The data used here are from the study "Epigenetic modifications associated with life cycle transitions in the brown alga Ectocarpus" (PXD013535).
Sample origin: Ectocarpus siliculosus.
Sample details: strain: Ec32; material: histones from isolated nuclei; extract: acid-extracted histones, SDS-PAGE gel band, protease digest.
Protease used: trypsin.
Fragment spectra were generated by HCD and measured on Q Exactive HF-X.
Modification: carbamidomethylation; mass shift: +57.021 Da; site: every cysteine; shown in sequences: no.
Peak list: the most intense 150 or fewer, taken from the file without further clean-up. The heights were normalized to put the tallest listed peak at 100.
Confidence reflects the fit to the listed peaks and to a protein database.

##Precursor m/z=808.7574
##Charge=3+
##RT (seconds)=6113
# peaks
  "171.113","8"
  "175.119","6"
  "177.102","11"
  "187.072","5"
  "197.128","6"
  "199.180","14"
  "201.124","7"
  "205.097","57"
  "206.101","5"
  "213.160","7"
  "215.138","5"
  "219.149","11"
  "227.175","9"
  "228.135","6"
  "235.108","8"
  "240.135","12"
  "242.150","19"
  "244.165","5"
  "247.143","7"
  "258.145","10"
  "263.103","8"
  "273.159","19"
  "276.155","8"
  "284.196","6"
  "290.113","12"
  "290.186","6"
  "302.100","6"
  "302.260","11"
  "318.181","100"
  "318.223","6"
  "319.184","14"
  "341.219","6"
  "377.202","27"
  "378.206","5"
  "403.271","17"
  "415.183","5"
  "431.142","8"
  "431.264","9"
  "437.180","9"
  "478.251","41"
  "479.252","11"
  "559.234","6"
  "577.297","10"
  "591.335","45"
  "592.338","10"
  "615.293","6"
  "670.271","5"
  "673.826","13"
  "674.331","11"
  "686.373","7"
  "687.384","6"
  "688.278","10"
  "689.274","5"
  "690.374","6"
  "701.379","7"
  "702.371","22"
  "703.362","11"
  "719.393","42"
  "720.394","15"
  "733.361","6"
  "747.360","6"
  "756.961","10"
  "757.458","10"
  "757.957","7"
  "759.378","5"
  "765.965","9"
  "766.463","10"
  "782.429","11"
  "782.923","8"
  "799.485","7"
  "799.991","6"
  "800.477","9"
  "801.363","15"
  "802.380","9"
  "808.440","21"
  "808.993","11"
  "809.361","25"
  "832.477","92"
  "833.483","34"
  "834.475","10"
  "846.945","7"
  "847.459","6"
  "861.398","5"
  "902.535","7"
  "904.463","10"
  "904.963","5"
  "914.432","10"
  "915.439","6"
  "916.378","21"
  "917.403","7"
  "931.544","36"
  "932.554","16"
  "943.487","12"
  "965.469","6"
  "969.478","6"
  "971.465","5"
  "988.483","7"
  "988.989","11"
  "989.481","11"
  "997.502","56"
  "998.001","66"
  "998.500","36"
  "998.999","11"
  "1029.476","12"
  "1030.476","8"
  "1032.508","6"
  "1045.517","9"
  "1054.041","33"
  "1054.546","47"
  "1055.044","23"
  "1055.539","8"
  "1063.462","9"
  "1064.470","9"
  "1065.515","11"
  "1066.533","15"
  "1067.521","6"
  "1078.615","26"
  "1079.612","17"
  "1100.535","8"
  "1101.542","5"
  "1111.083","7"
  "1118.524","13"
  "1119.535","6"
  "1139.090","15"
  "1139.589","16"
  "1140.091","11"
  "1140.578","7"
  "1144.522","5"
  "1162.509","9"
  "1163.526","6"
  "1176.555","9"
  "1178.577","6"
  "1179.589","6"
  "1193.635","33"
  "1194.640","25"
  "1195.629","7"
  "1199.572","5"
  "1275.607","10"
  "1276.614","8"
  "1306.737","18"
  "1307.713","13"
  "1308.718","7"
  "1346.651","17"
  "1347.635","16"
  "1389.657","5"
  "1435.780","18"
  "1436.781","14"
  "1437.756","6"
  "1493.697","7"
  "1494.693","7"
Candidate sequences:
#1 FGLLGEDEKELDFVLQLTTEK | almost certain
Formula: C110H174N24O37
Cleavages seen: 17 of 20
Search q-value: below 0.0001
From protein: Uncharacterized protein (Esi_0000_0368, D8LBC1)
Position in protein: 85-105
Organism: Ectocarpus siliculosus
Order taken from the database: G5-E6, D7-E8, E20-K21
Peak assignments:
  276.155 y(2)
  377.202 y(3)
  478.251 y(4)
  591.335 y(5)
  719.393 y(6)
  832.477 y(7)
  931.544 y(8)
  1078.615 y(9)
  1193.635 y(10)
  1435.780 y(12)
  782.429 y(13)^2
  904.463 y(15)^2
  997.502 y(17)^2
  1054.041 y(18)^2
  1139.090 y(20)^2
  205.097 b(2)
  318.181 b(3)
  431.264 b(4)
  861.398 b(8)
  1118.524 b(10)
  1346.651 b(12)
  673.826 b(12)^2
  747.360 b(13)^2
  258.145 y(2)-H2O
  701.379 y(6)-H2O
  702.371 y(6)-NH3
  988.989 y(17)-NH3^2
  1045.517 y(18)-NH3^2
  1100.535 b(10)-H2O
  1066.533 b(19)-NH3^2
  177.102 a(2)
  290.186 a(3)
  403.271 a(4)
  171.113 internal-GL
  187.072 internal-GE
  197.128 internal-LT-H2O
  199.180 internal-LL-CO
  213.160 internal-VL
  215.138 internal-LT
  219.149 internal-FV-CO
  227.175 internal-LL
  235.108 internal-DF-CO
  242.150 internal-LQ
  247.143 internal-FV
  263.103 internal-DF
  284.196 internal-GLL
  302.100 internal-GED
  341.219 internal-VLQ
  415.183 internal-LGED
  431.142 internal-GEDE
  206.101 b(2) M+1
  319.184 b(3) M+1
  378.206 y(3) M+1
  479.252 y(4) M+1
  592.338 y(5) M+1
  674.331 b(12)^2 M+1
  720.394 y(6) M+1
  833.483 y(7) M+1
  904.963 y(15)^2 M+1
  932.554 y(8) M+1
  998.001 y(17)^2 M+1
  998.500 y(17)^2 M+2
  998.999 y(17)^2 M+3
  1054.546 y(18)^2 M+1
  1055.044 y(18)^2 M+2
  1055.539 y(18)^2 M+3
  1079.612 y(9) M+1
  1101.542 b(10)-H2O M+1
  1119.535 b(10) M+1
  1139.589 y(20)^2 M+1
  1140.091 y(20)^2 M+2
  1194.640 y(10) M+1
  1436.781 y(12) M+1